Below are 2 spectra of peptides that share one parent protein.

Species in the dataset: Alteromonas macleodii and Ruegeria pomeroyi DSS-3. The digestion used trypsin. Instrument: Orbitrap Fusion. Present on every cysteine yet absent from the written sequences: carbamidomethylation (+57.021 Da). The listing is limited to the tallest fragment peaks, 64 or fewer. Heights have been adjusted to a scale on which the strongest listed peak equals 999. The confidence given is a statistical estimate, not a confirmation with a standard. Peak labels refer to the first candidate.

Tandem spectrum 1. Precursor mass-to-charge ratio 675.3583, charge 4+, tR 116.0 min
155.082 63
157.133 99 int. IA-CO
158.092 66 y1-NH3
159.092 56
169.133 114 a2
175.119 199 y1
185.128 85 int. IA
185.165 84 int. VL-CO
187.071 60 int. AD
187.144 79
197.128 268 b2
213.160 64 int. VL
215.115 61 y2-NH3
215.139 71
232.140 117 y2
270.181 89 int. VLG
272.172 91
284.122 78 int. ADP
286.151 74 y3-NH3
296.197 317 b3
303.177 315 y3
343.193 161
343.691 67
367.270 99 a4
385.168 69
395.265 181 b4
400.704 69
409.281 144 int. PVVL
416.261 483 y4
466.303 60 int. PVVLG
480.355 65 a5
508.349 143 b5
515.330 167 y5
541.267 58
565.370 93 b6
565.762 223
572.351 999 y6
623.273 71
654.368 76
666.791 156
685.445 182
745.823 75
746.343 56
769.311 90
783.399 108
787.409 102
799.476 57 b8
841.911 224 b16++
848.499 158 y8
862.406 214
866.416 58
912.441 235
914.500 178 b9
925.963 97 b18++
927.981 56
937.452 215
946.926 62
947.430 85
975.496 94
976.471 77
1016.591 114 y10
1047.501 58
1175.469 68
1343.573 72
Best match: VPVVLGYADPADYAHNPAYLGVIAGR (firm, 99%)

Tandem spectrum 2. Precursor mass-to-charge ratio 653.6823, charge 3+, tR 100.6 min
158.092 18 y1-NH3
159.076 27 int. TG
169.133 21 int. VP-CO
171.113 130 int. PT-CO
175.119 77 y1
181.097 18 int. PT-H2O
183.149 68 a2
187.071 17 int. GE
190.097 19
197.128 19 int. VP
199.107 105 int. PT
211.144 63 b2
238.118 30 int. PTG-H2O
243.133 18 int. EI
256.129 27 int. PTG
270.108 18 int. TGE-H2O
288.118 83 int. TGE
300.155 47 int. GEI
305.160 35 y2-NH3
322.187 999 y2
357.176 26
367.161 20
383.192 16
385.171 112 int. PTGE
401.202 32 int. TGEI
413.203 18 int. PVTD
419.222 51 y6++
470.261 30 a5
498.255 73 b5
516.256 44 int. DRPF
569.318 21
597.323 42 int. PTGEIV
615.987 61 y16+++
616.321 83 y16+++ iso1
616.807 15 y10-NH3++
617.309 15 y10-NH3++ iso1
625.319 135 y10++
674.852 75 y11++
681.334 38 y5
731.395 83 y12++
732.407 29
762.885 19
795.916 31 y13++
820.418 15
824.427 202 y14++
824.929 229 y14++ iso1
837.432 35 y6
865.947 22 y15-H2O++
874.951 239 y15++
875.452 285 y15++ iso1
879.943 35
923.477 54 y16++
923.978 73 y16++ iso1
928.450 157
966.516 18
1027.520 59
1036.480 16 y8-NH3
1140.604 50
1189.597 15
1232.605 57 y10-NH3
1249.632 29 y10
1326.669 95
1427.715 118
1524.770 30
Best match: IPTGEIVPVTDRPFDFR (firm, 99%)

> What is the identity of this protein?
Aldose 1-epimerase (galM, Q5LV45, Ruegeria pomeroyi).

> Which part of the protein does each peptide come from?
VPVVLGYADPADYAHNPAYLGVIAGR (30-55), IPTGEIVPVTDRPFDFR (184-200).

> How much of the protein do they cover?
Covered residues: 43/311 (14%).